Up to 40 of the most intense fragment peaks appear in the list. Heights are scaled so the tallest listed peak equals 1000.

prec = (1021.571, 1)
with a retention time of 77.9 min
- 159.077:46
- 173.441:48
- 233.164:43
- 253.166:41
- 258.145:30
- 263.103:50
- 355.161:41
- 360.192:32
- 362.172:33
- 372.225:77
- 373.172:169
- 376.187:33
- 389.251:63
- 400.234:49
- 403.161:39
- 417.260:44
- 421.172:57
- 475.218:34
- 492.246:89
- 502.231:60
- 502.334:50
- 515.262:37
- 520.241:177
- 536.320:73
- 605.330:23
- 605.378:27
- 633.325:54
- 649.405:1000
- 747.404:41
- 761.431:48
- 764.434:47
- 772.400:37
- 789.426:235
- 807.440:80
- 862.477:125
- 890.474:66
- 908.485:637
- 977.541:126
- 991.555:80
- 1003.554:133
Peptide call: SAVDFIRTL (99%)
Modifications: none | Chemical formula: C46H76N12O14 | Theoretical neutral mass: 1020.5604 Da | Matched intensity: 65% | Backbone bonds with an ion: 7 of 8 | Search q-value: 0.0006 | Protein match: Serine/threonine-protein kinase 17A (STK17A, Q9UEE5) | Position in protein: 293-301 | Taxon: Homo sapiens
Fragment annotation: 389.251 -> y3 | 502.334 -> y4 | 649.405 -> y5 | 764.434 -> y6 | 159.077 -> b2 | 258.145 -> b3 | 373.172 -> b4 | 520.241 -> b5 | 633.325 -> b6 | 789.426 -> b7 | 890.474 -> b8 | 747.404 -> y6-NH3 | 355.161 -> b4-H2O | 502.231 -> b5-H2O | 772.400 -> b7-NH3 | 492.246 -> a5 | 605.330 -> a6 | 761.431 -> a7 | 862.477 -> a8 | 1003.554 -> parent-H2O | 263.103 -> int DF | 362.172 -> int VDF | 376.187 -> int DFI | 417.260 -> int FIR

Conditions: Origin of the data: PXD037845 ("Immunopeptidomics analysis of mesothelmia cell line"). The specimen is from Homo sapiens. Digestion protocol: none (no protease). Data were collected on Orbitrap Fusion.